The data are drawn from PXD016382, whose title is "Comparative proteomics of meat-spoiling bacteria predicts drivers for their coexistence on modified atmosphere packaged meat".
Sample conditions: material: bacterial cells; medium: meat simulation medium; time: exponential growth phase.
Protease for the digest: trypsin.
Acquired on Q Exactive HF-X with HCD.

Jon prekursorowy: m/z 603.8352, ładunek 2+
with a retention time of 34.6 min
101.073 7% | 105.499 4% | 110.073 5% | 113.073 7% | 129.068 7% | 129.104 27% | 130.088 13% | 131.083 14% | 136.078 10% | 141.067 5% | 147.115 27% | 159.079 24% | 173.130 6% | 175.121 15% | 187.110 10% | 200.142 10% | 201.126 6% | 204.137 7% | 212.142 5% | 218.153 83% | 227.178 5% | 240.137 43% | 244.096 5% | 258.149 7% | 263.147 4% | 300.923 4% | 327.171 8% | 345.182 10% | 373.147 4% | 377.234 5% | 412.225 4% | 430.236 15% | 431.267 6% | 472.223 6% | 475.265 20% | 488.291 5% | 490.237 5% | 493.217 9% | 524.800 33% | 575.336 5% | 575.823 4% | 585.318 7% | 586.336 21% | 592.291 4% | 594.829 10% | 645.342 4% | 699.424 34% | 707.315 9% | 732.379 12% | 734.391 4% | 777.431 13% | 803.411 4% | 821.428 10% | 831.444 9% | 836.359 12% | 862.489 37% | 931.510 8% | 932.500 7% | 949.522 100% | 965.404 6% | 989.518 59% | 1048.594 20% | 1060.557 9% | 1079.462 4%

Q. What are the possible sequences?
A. GTVSYLRPDAK
How sure: 0.99

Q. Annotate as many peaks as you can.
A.
147.115	y1+
218.153	y2+
430.236	y4+
586.336	y5+
699.424	y6+
862.489	y7+
949.522	y8+
475.265	y8++
1048.594	y9+
524.800	y9++
159.079	b2+
258.149	b3+
345.182	b4+
777.431	b7+
989.518	b9+
1060.557	b10+
129.104	y1-H2O+
130.088	y1-NH3+
200.142	y2-H2O+
201.126	y2-NH3+
412.225	y4-H2O+
931.510	y8-H2O+
932.500	y8-NH3+
141.067	b2-H2O+
240.137	b3-H2O+
327.171	b4-H2O+
490.237	b5-H2O+
131.083	a2+
594.829	p-H2O++
187.110	int VS
136.078	Y immonium